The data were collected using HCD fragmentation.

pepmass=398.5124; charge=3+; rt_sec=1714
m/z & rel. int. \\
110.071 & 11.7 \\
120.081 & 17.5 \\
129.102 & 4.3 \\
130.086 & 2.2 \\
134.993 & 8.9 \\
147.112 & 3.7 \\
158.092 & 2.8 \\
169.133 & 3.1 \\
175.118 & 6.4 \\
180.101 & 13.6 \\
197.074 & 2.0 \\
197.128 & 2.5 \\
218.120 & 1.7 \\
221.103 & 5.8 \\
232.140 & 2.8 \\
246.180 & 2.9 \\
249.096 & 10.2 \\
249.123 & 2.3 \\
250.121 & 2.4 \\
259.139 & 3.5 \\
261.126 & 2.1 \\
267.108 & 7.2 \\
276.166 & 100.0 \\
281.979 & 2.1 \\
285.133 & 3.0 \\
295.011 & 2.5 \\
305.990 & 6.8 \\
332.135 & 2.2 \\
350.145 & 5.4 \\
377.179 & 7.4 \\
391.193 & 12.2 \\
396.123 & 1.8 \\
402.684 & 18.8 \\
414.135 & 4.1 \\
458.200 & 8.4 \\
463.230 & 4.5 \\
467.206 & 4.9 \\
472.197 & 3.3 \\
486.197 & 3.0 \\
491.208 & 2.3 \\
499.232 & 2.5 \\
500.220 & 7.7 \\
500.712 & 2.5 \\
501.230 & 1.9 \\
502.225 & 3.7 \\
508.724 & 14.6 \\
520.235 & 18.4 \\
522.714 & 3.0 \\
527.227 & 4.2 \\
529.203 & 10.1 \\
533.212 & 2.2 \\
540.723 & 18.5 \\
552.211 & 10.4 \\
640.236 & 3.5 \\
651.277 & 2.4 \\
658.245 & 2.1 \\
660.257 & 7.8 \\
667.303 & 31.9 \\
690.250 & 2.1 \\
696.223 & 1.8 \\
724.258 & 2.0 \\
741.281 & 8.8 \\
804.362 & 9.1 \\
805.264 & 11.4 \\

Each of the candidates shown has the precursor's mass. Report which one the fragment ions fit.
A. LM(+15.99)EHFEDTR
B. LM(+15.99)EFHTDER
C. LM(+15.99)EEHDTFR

A, LM(+15.99)EHFEDTR. b and y ion matches: 11 for A, 7 for B and 6 for C.

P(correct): 99%
Peak annotations: y1 +R = 175.12, y2 +T = 276.17, y3 +D = 391.19, y4 +E = 520.24, y5 +F = 667.30, y6 +H = 804.36, y6++ = 402.68, y7++ +E = 467.21, y8++ +M(+15.99) = 540.72, b2 +LM(+15.99) = 261.13, b4 +EH = 527.23, y1-NH3 = 158.09, y2-NH3 = 259.14, y4-H2O = 502.23, y7-H2O++ = 458.20, y8-CH4SO++ = 508.72, b2-CH4SO = 197.13, b4-CH4SO = 463.23, a4 = 499.23, precursor-CH4SO+++ = 377.18, int EH-H2O = 249.10, int EH = 267.11, int HF = 285.13, int HFED = 529.20, imm. H = 110.07, imm. F = 120.08